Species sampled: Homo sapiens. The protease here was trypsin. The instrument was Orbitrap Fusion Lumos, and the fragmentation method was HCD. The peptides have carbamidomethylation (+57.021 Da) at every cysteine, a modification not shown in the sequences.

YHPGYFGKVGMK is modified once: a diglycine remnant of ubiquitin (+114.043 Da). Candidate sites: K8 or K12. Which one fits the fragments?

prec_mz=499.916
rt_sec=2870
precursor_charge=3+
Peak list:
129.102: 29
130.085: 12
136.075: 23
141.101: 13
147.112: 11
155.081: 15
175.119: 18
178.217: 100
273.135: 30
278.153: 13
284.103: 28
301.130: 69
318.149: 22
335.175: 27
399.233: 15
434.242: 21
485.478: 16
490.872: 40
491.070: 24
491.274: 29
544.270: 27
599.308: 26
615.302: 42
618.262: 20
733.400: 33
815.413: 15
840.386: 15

Fits K8, not K12: y2 at 278.153, y3 at 335.175 and y4 at 434.242. The modification is assigned to K8: YHPGYFGK[+114.0429]VGMK.

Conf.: very high
Peak annotations: 129.102: y1-H2O, 130.085: y1-NH3, 136.075: Imm-Y, 147.112: y1, 155.081: internal PG, 273.135: a2, 278.153: y2, 301.130: b2, 318.149: y3-NH3, 335.175: y3, 399.233: internal GK[+114.0429]V, 434.242: y4, 599.308: y10 2+, 618.262: b5, 733.400: y6